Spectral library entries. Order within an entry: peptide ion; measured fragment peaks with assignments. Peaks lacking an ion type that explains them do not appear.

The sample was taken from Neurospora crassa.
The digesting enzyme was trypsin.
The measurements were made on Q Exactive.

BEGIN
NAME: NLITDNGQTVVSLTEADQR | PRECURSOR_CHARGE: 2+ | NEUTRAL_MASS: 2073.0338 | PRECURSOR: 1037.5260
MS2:
[175.120]=0.34 "y1"
[187.145]=0.06 "internal-IT-CO"
[200.140]=0.91 "a2"
[215.139]=0.17 "internal-IT"
[217.083]=0.04 "internal-TD"
[228.135]=0.78 "b2"
[244.093]=0.07 "internal-DQ"
[286.150]=0.06 "y2-NH3"
[303.178]=1.00 "y2"
[323.209]=0.05 "b3-H2O"
[324.193]=0.04 "b3-NH3"
[341.217]=0.45 "b3"
[418.203]=0.04 "y3"
[442.268]=0.04 "b4"
[489.240]=0.20 "y4"
[618.282]=0.13 "y5"
[719.335]=0.24 "y6"
[832.410]=0.13 "y7"
[919.449]=0.70 "y8"
[1018.520]=0.58 "y9"
[1117.578]=0.21 "y10"
[1218.637]=0.25 "y11"
[1346.667]=0.04 "y12"
[1403.692]=0.15 "y13"
[1517.759]=0.07 "y14"
END
P(correct): 0.99

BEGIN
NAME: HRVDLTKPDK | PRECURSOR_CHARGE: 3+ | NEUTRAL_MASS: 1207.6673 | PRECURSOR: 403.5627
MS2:
[110.072]=0.44 "H immonium"
[112.088]=0.09 "R-NH3 immonium"
[129.103]=1.00 "y1-H2O"
[130.087]=0.21 "y1-NH3"
[147.113]=0.21 "y1"
[147.588]=0.04 "b2++"
[185.093]=0.04 "internal-PD-CO"
[212.140]=0.05 "internal-TK-H2O"
[213.087]=0.09 "internal-PD"
[230.151]=0.07 "internal-TK"
[254.636]=0.46 "b4++"
[262.142]=0.07 "y2"
[277.142]=0.06 "b2-NH3"
[294.168]=0.05 "b2"
[311.177]=0.05 "b5++"
[341.183]=0.06 "y3-H2O"
[352.697]=0.02 "b6-H2O++"
[359.194]=0.26 "y3"
[371.205]=0.02 "internal-RVD"
[487.284]=0.02 "y4"
[491.238]=0.05 "b4-NH3"
[508.266]=0.21 "b4"
[621.352]=0.09 "b5"
[704.389]=0.09 "b6-H2O"
[705.377]=0.03 "b6-NH3"
[722.396]=0.05 "b6"
[850.492]=0.08 "b7"
END
P(correct): 0.99

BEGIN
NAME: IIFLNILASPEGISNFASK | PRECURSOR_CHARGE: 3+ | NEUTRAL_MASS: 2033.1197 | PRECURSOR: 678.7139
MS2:
[102.056]=0.12 "E immonium"
[120.081]=1.00 "F immonium"
[129.103]=0.37 "y1-H2O"
[130.087]=0.17 "y1-NH3"
[143.118]=0.12 "internal-GI-CO"
[147.113]=0.24 "y1"
[157.098]=0.10 "internal-SP-CO"
[171.113]=0.11 "internal-GI"
[183.113]=0.11 "internal-IS-H2O"
[184.074]=0.39 "internal-SN-H2O"
[185.092]=0.14 "internal-SP"
[185.129]=0.11 "internal-LA"
[199.108]=0.40 "internal-PE-CO"
[199.181]=0.94 "a2"
[200.140]=0.28 "internal-LN-CO"
[201.124]=0.14 "internal-IS"
[202.083]=0.16 "internal-SN"
[227.103]=0.36 "internal-PE"
[227.176]=0.52 "b2"
[228.135]=0.36 "internal-LN"
[233.166]=0.26 "internal-IF-CO"
[234.146]=0.26 "y2"
[261.161]=0.29 "internal-IF"
[284.125]=0.29 "internal-PEG"
[305.183]=0.24 "y3"
[341.219]=0.35 "internal-LNI"
[349.151]=0.13 "internal-SNF"
[369.214]=0.15 "internal-LASP"
[374.245]=0.27 "b3"
[375.204]=0.46 "internal-FLN"
[452.252]=0.19 "y4"
[488.289]=0.31 "internal-IFLN"
[525.268]=0.31 "y10++"
[566.295]=0.13 "y5"
[584.345]=0.18 "b5-NH3"
[601.373]=0.39 "b5"
[653.327]=0.63 "y6"
[697.431]=0.14 "b6-NH3"
[714.457]=0.27 "b6"
[766.414]=0.14 "y7"
[823.433]=0.66 "y8"
[952.475]=0.31 "y9"
[1049.528]=0.34 "y10"
[1136.563]=0.11 "y11"
END
P(correct): 0.99

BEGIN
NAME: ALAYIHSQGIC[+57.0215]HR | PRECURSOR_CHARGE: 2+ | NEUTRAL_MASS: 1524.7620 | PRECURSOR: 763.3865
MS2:
[110.072]=1.00 "H immonium"
[136.076]=0.32 "Y immonium"
[157.134]=0.07 "a2"
[158.093]=0.15 "y1-NH3"
[175.119]=0.61 "y1"
[185.129]=0.38 "b2"
[256.167]=0.42 "b3"
[348.190]=0.07 "internal-LAY"
[391.234]=0.08 "a4"
[414.212]=0.06 "internal-YIH"
[419.229]=0.07 "b4"
[642.316]=0.07 "y5"
[770.369]=0.08 "y6"
[857.400]=0.36 "y7"
[994.467]=0.45 "y8"
[1107.544]=0.07 "y9"
END
P(correct): 0.98

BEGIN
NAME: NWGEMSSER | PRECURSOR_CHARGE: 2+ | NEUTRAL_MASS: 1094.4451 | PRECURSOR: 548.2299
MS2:
[102.055]=0.03 "E immonium"
[104.053]=0.08 "M immonium"
[158.094]=0.03 "y1-NH3"
[159.077]=0.10 "internal-GE-CO"
[159.092]=0.54 "W immonium"
[175.119]=0.39 "y1"
[187.072]=0.11 "internal-GE"
[273.135]=0.71 "a2"
[283.119]=0.03 "b2-H2O"
[284.103]=0.21 "b2-NH3"
[301.130]=0.09 "b2"
[374.168]=0.04 "y3-NH3"
[391.193]=0.12 "y3"
[460.215]=0.03 "y4-H2O"
[478.227]=0.34 "y4"
[592.244]=0.03 "y5-NH3"
[609.268]=0.29 "y5"
[720.296]=0.02 "y6-H2O"
[738.311]=0.19 "y6"
[777.316]=0.08 "y7-H2O"
[778.306]=0.05 "y7-NH3"
[795.331]=1.00 "y7"
END
P(correct): 0.99